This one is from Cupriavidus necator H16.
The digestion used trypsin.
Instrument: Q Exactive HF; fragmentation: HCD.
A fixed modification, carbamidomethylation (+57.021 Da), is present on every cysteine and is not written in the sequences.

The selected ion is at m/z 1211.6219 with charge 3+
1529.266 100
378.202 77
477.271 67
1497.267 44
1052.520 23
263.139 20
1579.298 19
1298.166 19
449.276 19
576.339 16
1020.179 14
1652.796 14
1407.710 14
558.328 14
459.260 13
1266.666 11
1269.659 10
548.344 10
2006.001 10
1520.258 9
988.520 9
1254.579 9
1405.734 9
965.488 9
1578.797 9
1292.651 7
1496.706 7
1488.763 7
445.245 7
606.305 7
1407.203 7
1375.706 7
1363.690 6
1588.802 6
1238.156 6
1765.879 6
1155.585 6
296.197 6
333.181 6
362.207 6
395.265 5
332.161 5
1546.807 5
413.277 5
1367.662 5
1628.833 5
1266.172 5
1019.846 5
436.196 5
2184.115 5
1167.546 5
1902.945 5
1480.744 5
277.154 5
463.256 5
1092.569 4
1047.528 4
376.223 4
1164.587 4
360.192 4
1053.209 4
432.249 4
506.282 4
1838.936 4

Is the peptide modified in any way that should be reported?
Modified: yes (oxidation on M33).

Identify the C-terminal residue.
Arginine [R].

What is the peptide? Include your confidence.
1. TLYVVPFSMGPLGSPIAHIGVELSDSPYVAVNM(ox)R (prob. 0.99)

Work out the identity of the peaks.
m/z 1529.27: y29²⁺
m/z 378.20: b3
m/z 477.27: b4
m/z 1497.27: y29-CH4SO²⁺
m/z 1052.52: y9
m/z 263.14: internal-YV
m/z 1579.30: y30²⁺ iso1
m/z 1298.17: y25²⁺
m/z 449.28: a4
m/z 576.34: b5
m/z 1652.80: y15
m/z 1407.71: y27²⁺ iso1
m/z 558.33: b5-H2O
m/z 459.26: b4-H2O
m/z 1266.67: y25-CH4SO²⁺ iso1
m/z 1269.66: y24²⁺
m/z 548.34: a5
m/z 1520.26: y29-H2O²⁺
m/z 988.52: y9-CH4SO
m/z 1254.58: y11
m/z 965.49: y8
m/z 1578.80: y30²⁺
m/z 1496.71: y13
m/z 606.31: y5
m/z 1407.20: y27²⁺
m/z 1363.69: y26²⁺
m/z 1588.80: y15-CH4SO
m/z 1765.88: y16
m/z 1155.59: y22-H2O²⁺
m/z 296.20: internal-VVP
m/z 362.21: internal-YVV
m/z 332.16: internal-PFS
m/z 1546.81: b15
m/z 1367.66: y12
m/z 1266.17: y25-CH4SO²⁺
m/z 436.20: y3
m/z 2184.12: y20
m/z 1167.55: y10
m/z 1902.95: y17
m/z 1480.74: y28²⁺
m/z 277.15: internal-LY
m/z 1092.57: y20²⁺
m/z 376.22: internal-LYV
m/z 1164.59: y22²⁺
m/z 360.19: b3-H2O
m/z 1838.94: y17-CH4SO